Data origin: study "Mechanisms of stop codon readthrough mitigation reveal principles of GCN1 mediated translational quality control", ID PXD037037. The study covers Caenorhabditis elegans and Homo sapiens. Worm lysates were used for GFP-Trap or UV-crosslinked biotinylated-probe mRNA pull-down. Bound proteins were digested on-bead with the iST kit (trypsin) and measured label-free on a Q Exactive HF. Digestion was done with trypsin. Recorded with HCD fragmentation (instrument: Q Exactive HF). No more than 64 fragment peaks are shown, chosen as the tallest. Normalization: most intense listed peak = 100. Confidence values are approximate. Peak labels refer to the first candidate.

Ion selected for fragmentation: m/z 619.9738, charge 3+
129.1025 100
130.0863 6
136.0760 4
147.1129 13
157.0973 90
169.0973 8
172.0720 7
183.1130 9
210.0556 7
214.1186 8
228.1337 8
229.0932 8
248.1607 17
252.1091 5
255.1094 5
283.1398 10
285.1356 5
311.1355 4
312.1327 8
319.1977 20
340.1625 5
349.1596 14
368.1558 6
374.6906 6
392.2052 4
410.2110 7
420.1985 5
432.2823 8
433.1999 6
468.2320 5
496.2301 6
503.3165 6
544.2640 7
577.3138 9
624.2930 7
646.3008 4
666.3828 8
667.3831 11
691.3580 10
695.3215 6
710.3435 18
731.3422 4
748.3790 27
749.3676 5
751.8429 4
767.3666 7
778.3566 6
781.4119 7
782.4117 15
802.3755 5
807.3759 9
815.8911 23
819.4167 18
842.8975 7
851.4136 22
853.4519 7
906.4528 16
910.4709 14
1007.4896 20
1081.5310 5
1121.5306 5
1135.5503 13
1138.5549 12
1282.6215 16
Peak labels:
y1	147.1129
y5	691.3580
y6	748.3790
y6^2	374.6906
y7	819.4167
y7^2	410.2110
y8	906.4528
y9	1007.4896
y10	1135.5503
y11	1282.6215
y12^2	710.3435
y13^2	767.3666
y14^2	815.8911
y14^3	544.2640
b2	157.0973
b3	228.1337
b8	851.4136
b15^2	778.3566
y1-NH3	130.0863
y6-NH3	731.3422
y7-NH3	802.3755
y14-NH3^2	807.3759
y15-NH3^2	842.8975
a2	129.1025
int AP	169.0973
int NH	252.1091
int APN	283.1398
int HF	285.1356
int PNH	349.1596
int APNH	420.1985
int PNHF	496.2301
int PNHFQ	624.2930
Rank 1: GVAPNHFQTSAGN[+0.9840]C[+57.0215]LRK - weak